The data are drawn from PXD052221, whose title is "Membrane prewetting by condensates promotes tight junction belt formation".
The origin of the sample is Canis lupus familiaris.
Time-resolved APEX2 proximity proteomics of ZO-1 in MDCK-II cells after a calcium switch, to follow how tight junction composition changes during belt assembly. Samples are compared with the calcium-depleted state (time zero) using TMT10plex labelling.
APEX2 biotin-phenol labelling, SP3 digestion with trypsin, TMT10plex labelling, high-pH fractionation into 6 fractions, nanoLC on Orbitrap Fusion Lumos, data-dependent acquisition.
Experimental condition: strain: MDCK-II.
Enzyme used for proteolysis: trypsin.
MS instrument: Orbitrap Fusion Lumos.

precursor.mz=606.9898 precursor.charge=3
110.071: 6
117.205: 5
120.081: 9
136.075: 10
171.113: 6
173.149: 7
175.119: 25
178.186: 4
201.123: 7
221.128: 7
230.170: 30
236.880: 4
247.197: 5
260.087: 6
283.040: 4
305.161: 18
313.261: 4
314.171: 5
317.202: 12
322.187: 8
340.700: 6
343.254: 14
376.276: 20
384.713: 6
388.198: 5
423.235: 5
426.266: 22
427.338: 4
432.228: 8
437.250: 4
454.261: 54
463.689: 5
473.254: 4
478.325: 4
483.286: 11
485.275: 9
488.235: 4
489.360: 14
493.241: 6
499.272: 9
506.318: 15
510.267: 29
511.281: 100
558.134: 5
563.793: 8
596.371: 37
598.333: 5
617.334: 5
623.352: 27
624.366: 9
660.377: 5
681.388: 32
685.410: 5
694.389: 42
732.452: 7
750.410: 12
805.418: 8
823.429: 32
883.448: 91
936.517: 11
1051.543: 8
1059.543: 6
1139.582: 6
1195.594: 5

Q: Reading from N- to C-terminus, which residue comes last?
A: Arginine (R).

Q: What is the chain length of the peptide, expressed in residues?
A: Length: 15 residues.

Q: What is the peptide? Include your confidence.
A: {"[TMT6plex]-SHGLGSDLEALSTFR": "99%"}

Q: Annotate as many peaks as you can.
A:
mz,ion
511.281,b(3)
883.448,b(7)
454.261,b(2)
694.389,y(6)
596.371,a(4)
681.388,b(5)
823.429,y(7)
230.170,tag ion
510.267,y(4)
623.352,y(5)
175.119,y(1)
426.266,a(2)
305.161,y(2)-NH3
317.202,b(1)
750.410,b(6)-H2O
483.286,a(3)
936.517,y(8)
624.366,b(4)
120.081,imm. F
1051.543,y(9)
805.418,y(7)-H2O
322.187,y(2)
201.123,int. LS
493.241,y(4)-NH3
384.713,b(6)++
260.087,int. GSD
171.113,int. GL
110.071,imm. H
1195.594,y(11)
314.171,int. LEA
423.235,y(3)

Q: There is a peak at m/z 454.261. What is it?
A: Ion: b(2). m/z: 454.261. Corresponds to the first 2 residues (SH), charge 1+.